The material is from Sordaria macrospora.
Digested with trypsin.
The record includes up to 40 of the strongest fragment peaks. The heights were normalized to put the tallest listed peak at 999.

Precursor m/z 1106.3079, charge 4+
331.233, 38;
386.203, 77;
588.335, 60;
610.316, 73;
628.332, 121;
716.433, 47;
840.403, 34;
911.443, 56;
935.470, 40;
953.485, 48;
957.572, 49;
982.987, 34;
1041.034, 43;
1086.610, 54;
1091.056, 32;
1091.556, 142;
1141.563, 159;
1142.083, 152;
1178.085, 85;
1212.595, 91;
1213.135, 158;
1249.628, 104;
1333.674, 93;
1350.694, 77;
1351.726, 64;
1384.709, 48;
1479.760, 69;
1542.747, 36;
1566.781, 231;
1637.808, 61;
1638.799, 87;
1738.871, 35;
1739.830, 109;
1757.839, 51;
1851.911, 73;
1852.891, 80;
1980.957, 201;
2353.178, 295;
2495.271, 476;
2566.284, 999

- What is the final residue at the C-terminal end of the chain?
  Lysine, symbol K.

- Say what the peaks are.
  331.23 -> y3+ +LAK; 588.34 -> y5+ +EQ; 716.43 -> y6+ +K; 957.57 -> y8+ +QL; 1086.61 -> y9+ +E; 1350.69 -> y11+ +TY; 1479.76 -> y12+ +E; 1566.78 -> y13+ +S; 1637.81 -> y14+ +A; 1738.87 -> y15+ +T; 1852.89 -> y16+ +N; 1980.96 -> y17+ +Q; 1091.06 -> y19++ +TV; 1141.56 -> y20++ +T; 2353.18 -> y21+ +A; 1212.60 -> y22++ +A; 2495.27 -> y23+ +A; 2566.28 -> y24+ +A; 628.33 -> b5+; 840.40 -> b7+ +PD; 953.49 -> b8+ +L; 1542.75 -> b13+; 1757.84 -> b15+ +NT; 1333.67 -> y11-NH3+; 610.32 -> b5-H2O+; 935.47 -> b8-H2O+; 1249.63 -> b11-H2O+; 1638.80 -> b14-H2O+; 1739.83 -> b15-H2O+; 386.20 -> KQE internal

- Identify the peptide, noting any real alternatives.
  EIKQEPDLAENFQNTVAAAATTVQNTASETYEQLKEQLAK (prob. 99%)

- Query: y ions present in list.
  y3, y5, y6, y8, y9, y11, y12, y13, y14, y15, y16, y17, y19, y20, y21, y22, y23 and y24.

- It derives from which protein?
  MSP domain-containing protein (SMACR_05523, A0A8S9A087), residues 168 to 207.

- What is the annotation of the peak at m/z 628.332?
  m/z 628.332 represents b5+, namely the first 5 residues (EIKQE), charge 1+.

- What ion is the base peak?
  At m/z 2566.284: y24+, corresponding to the last 24 residues (AAAATTVQNTASETYEQLKEQLAK), charge 1+.